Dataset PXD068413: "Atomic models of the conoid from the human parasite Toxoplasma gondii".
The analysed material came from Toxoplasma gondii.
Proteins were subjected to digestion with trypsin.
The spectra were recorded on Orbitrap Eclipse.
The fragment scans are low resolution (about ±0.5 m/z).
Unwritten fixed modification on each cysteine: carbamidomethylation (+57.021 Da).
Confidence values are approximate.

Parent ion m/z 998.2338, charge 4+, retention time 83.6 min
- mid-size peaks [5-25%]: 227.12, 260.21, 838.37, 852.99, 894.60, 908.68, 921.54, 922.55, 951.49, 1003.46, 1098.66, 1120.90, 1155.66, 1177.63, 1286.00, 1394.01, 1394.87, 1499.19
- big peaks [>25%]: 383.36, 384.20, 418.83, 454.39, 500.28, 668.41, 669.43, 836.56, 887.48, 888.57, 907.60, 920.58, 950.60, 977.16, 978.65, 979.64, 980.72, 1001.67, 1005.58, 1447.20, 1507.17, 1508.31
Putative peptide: ERVDPAPAAAPESEYEYLLHLPEQEGPNPENATDLK (fairly high)
Mods: none | Chemical formula: C175H265N45O62 | Calculated mass: 3988.8967 Da | Mass error: +2.4 ppm | Bond coverage: 11 of 35 | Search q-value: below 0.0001 | Protein: AP2 domain transcription factor AP2XI-5 (AP2XI5, A0A125YFX0) | Location: 741-776 | Organism: Toxoplasma gondii
Fragment assignments: b10 (978.65) | b6 or y18^3 (668.41) | y8 (887.48) | b10+i (979.64) | y26^2 (1507.17) | b8^2 (418.83) | b8 (836.56) | b9^2 (454.39) | b7^2 (383.36) | b4 (500.28) | b9 (907.60) | y8+i (888.57) | a10 (950.60) | y9 or y18^2 (1001.67) | y22^2 (1286.00) | b9+i (908.68) | y11 (1155.66) | y10 (1098.66) | y24^2 (1394.01) | y2 (260.21)